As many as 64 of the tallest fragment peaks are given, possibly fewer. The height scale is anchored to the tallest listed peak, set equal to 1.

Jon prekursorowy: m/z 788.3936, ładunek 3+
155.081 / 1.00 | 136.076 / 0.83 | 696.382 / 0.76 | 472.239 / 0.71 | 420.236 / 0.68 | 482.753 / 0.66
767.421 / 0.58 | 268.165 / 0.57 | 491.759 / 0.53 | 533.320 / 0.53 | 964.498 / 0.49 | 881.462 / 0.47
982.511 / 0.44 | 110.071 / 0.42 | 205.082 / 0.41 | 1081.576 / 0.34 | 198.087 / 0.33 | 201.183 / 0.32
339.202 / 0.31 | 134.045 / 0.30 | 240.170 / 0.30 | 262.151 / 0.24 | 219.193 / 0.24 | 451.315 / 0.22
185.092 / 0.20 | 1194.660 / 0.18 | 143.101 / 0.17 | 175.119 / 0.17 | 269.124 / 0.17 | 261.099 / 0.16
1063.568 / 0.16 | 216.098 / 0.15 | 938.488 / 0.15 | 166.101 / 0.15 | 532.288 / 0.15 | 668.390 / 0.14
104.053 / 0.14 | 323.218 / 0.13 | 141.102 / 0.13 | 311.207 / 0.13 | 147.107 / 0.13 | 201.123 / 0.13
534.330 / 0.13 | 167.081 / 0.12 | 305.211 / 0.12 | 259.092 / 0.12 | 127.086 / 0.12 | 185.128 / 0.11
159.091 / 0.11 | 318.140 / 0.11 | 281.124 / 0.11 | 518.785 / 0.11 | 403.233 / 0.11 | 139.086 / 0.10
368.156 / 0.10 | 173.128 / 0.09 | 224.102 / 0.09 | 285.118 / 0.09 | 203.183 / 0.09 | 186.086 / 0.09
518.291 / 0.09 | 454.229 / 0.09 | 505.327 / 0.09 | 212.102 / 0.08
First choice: [iTRAQ8plex]-DLYANTVLSGGTTMYPGIAD (0.99)
Calculated monoisotopic mass: 2362.1669 Da
Backbone bonds with an ion: 11 of 19
Neutral mass: 2362.159 Da
Residues the ladder does not order: S9-Y15, P16-I18
Peak identities:
155.081,PG internal
136.076,immonium Y
696.382,b3
472.239,y5
420.236,b1
767.421,b4
268.165,PGI internal
533.320,b2
964.498,b6-H2O
881.462,b5
982.511,b6
205.082,y2
1081.576,b7
198.087,NT-H2O internal
339.202,PGIA internal
134.045,y1
1194.660,b8
1063.568,b7-H2O
216.098,NT internal
668.390,a3
104.053,immonium M
201.123,TV internal
305.211,whole tag
127.086,PG-CO internal
185.128,IA internal
173.128,TV-CO internal
186.086,AN internal
454.229,y5-H2O
505.327,a2

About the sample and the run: Proteolysis was carried out with trypsin. Measurements were performed with Q Exactive as the instrument.